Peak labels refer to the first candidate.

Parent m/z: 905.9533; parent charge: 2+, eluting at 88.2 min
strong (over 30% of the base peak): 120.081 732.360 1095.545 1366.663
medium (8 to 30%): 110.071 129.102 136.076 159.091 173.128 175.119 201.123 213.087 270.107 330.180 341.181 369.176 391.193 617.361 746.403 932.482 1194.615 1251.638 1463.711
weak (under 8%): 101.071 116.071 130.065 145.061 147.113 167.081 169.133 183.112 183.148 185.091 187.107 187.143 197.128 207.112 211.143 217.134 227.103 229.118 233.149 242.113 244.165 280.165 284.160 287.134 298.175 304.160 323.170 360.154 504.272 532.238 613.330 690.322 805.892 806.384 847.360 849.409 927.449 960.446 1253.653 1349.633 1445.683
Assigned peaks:
y1 +R: 175.12
y2 +E: 304.16
y3 +S: 391.19
y4 +L: 504.27
y5 +L: 617.36
y6 +E: 746.40
y7 +W: 932.48
y8 +Y: 1095.55
y9 +V: 1194.62
y10 +G: 1251.64
y11 +N(+0.98): 1366.66
y12 +P: 1463.71
y12 2+: 732.36
y13 2+ +F: 805.89
y14 2+ +S: 849.41
b2 +LS: 201.12
y2-NH3: 287.13
y11-NH3: 1349.63
b2-H2O: 183.11
b3-H2O: 330.18
a2: 173.13
int PN(+0.98)-CO: 185.09
int PN(+0.98): 213.09
int PN(+0.98)G: 270.11
int FPN(+0.98): 360.15
int PN(+0.98)GV: 369.18
int PN(+0.98)GVY: 532.24
immonium F: 120.08
immonium Y: 136.08
immonium W: 159.09
ID: LSFPN(+0.98)GVYWELLSER
Confidence: 99%
Mods: deamidation on N5
Theoretical neutral mass: 1809.8938 Da
Mass error: -0.9 ppm
Bond coverage: 14 of 14
Taxon: Drosophila melanogaster
Measured neutral mass: 1809.892 Da
Order not shown by the fragments: none

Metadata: Species of origin: Drosophila melanogaster. Protease: trypsin. Measured on Q Exactive (HCD).